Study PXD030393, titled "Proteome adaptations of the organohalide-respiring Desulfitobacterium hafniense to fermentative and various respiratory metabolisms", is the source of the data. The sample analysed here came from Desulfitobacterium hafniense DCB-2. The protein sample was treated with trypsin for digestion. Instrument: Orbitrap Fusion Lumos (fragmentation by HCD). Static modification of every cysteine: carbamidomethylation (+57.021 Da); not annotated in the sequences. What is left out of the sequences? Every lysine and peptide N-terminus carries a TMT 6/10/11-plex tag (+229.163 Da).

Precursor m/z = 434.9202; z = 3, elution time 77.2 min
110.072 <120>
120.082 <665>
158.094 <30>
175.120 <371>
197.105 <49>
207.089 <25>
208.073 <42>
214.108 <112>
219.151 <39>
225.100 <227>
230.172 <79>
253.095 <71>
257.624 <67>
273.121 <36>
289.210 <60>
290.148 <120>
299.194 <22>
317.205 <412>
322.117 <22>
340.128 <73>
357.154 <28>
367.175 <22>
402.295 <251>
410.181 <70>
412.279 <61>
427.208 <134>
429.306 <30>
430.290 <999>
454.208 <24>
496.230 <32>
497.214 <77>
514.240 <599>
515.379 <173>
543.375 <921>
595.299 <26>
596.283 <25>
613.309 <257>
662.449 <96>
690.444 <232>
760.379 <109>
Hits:
1) SLLFVSHDR	almost certain
PTMs: only the fixed ones
Theoretical neutral mass: 1301.7295 Da
Precursor error: +7.1 ppm
Explained intensity: 97%
Cleavages seen: 8 of 8
From protein: ABC transporter related (Dhaf_1085, B8FZS1)
Location: 433-441
Species: Desulfitobacterium hafniense
Ion assignments:
110.072	imm(H)
120.082	imm(F)
158.094	y1-NH3
175.120	y1
197.105	SH-CO internal
207.089	SH-H2O internal
214.108	y3^2
225.100	SH internal
230.172	whole tag
253.095	HD internal
257.624	y4^2
273.121	y2-NH3
289.210	a1
290.148	y2
317.205	b1
322.117	SHD-H2O internal
340.128	SHD internal
402.295	a2
410.181	y3-NH3
412.279	b2-H2O
427.208	y3
430.290	b2
496.230	y4-H2O
497.214	y4-NH3
514.240	y4
515.379	a3
543.375	b3
595.299	y5-H2O
596.283	y5-NH3
613.309	y5
662.449	a4
690.444	b4
760.379	y6